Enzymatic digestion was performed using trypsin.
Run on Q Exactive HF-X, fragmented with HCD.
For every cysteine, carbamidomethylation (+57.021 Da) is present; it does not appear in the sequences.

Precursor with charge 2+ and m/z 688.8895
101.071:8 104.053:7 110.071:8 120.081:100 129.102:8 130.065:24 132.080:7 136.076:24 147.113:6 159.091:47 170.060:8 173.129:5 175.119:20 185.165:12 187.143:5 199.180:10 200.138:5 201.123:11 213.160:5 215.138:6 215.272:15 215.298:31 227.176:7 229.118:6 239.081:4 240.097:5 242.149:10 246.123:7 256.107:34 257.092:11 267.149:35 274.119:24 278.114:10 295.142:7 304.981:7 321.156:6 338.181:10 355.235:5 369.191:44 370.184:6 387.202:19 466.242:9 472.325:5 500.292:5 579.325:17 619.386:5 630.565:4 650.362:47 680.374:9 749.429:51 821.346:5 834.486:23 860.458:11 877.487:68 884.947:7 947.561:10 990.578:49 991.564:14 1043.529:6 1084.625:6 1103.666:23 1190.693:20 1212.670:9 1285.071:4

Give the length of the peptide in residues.
The peptide has 11 residues.

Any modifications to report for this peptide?
No.

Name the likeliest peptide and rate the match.
- WSLLQVALQYR | 0.99

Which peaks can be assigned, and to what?
101.071 Imm-Q; 136.076 Imm-Y; 159.091 Imm-W; 173.129 internal SL-CO; 175.119 y1; 199.180 internal LL-CO; 201.123 internal SL; 227.176 internal LL; 242.149 internal LQ; 246.123 a2; 256.107 b2-H2O; 274.119 b2; 321.156 y2-NH3; 338.181 y2; 355.235 internal LLQ; 369.191 b3-H2O; 387.202 b3; 466.242 y3; 500.292 b4; 579.325 y4; 650.362 y5; 680.374 prec-NH3^2; 749.429 y6; 860.458 y7-NH3; 877.487 y7; 990.578 y8; 1103.666 y9; 1190.693 y10

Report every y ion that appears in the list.
y1, y2, y3, y4, y5, y6, y7, y8, y9 and y10.